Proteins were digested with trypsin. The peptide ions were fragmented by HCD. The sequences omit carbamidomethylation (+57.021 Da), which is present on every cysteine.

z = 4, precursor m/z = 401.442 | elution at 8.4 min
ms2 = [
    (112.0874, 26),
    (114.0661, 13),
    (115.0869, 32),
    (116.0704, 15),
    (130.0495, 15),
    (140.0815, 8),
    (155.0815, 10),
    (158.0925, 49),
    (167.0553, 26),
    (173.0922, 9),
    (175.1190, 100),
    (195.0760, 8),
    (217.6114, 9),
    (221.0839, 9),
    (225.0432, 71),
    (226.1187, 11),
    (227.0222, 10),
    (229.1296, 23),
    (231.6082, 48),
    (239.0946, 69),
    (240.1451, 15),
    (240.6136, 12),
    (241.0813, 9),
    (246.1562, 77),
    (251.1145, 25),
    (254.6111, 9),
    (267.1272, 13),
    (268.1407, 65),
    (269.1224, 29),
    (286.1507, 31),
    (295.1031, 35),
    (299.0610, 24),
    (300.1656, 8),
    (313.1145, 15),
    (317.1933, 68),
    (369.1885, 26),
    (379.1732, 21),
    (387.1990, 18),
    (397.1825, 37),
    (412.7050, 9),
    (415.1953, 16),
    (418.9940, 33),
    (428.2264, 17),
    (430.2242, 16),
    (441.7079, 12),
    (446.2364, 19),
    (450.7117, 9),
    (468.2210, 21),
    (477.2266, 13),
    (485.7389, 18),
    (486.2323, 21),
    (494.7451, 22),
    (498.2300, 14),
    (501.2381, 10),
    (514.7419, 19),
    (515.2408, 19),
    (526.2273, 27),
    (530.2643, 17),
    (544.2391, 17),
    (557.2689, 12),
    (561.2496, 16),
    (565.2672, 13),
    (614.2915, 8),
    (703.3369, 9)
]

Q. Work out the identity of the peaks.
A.
- y1, 175.1190
- y2, 246.1562
- y3, 317.1933
- y4, 446.2364
- y6, 703.3369
- y7^2+, 430.2242
- y8^2+, 494.7451
- y9^2+, 530.2643
- b2, 286.1507
- b3, 415.1953
- b4, 544.2391
- b7^2+, 450.7117
- b8^2+, 515.2408
- y1-NH3, 158.0925
- y2-NH3, 229.1296
- y3-NH3, 300.1656
- y4-H2O, 428.2264
- y5-NH3, 557.2689
- y8-H2O^2+, 485.7389
- y8-NH3^2+, 486.2323
- b2-H2O, 268.1407
- b2-NH3, 269.1224
- b4-H2O, 526.2273
- b7-H2O^2+, 441.7079
- a3, 387.1990
- precursor-NH3^4+, 397.1825
- immonium R-NH3, 112.0874

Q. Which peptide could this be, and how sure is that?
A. EREEAEREQEAAR - almost certain